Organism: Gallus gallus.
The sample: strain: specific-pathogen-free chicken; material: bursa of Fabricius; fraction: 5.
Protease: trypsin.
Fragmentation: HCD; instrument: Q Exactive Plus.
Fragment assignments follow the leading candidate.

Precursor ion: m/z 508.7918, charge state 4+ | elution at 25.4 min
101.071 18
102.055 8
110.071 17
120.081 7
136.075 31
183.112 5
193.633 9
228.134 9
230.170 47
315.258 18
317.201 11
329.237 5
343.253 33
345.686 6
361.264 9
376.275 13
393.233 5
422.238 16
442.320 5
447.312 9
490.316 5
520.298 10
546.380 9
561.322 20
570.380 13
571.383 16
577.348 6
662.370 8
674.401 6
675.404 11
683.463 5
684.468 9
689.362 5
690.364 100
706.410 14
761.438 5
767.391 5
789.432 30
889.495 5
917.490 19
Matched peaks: y1 376.275; y2 447.312; y3 546.380; y4 706.410; y5^2 422.238; y7^2 520.298; b1 393.233; b4 767.391; immonium H 110.071; immonium Y 136.075; cleaved tag 230.170
Top candidate: (+229.16)-YNPYLIPVHC(+57.02)VAK(+229.16)
Confidence: secure
Next best: nothing close
PTMs: a TMT 6/10/11-plex tag on the N-terminus, carbamidomethylation on C10 and a TMT 6/10/11-plex tag on K13
Mass error: -0.0 ppm
Matched intensity: 30%
Backbone bonds with an ion: 8 of 12
From protein: Sodium/potassium-transporting ATPase subunit beta-1 (ATP1B1, P08251)
Location: 205-217
Measured neutral mass: 2031.138 Da